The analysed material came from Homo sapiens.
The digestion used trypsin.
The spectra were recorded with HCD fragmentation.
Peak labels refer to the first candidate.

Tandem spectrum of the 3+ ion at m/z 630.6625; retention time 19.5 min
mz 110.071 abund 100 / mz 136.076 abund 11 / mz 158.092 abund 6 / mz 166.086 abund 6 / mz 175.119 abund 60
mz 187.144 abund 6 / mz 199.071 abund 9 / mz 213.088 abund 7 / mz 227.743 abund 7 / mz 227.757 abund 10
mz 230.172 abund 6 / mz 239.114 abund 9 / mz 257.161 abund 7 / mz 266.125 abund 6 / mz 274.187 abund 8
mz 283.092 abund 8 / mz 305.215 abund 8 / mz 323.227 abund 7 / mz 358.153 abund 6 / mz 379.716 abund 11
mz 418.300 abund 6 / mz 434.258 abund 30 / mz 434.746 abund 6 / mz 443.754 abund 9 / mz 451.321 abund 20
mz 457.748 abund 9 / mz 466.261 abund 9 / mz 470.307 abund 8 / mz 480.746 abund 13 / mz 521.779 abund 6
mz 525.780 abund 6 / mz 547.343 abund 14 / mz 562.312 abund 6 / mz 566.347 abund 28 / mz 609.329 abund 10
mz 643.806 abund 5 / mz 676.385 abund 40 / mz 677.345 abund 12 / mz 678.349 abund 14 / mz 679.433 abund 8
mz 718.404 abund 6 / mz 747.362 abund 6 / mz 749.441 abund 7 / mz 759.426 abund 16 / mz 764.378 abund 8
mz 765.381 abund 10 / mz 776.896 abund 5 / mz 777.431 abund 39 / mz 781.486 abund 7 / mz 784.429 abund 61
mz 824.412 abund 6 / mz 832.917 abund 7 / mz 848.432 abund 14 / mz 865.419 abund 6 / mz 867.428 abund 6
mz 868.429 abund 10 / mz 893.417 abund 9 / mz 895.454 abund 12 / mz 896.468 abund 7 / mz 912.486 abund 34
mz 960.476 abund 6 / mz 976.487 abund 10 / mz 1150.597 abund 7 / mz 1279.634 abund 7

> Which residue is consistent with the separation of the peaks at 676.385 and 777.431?
The step is 101.046; threonine (T) has residue mass 101.048 and matches it.

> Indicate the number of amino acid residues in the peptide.
The peptide has 13 residues.

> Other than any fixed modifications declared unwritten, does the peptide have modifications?
Yes, the peptide is modified: a TMTpro tag on the N-terminus and oxidation on M10.

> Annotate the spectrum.
175.119 y1
274.187 y2
848.432 y7
976.487 y8
434.258 b1
547.343 b2
676.385 b3
777.431 b4
457.748 b5^2
521.779 b6^2
158.092 y1-NH3
257.161 y2-NH3
470.307 y4-CH4SO
784.429 y7-CH4SO
912.486 y8-CH4SO
1150.597 y10-CH4SO
1279.634 y11-CH4SO
759.426 b4-H2O
749.441 a4
609.329 precursor-CH4SO^3
239.114 internal-TH
266.125 internal-HQ
110.071 immonium H
305.215 cleaved tag

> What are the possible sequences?
[TMTpro]-EIETHQGQEM[Oxidation]LVR (near certain, 99%)
Another precursor seems to contribute: [TMTpro]-EQDSESQTLDK[TMTpro] [z=3] - y1 451.321, b2 562.312, y2 566.347, b3 677.345, y3 679.433, b4 764.378, b5 893.417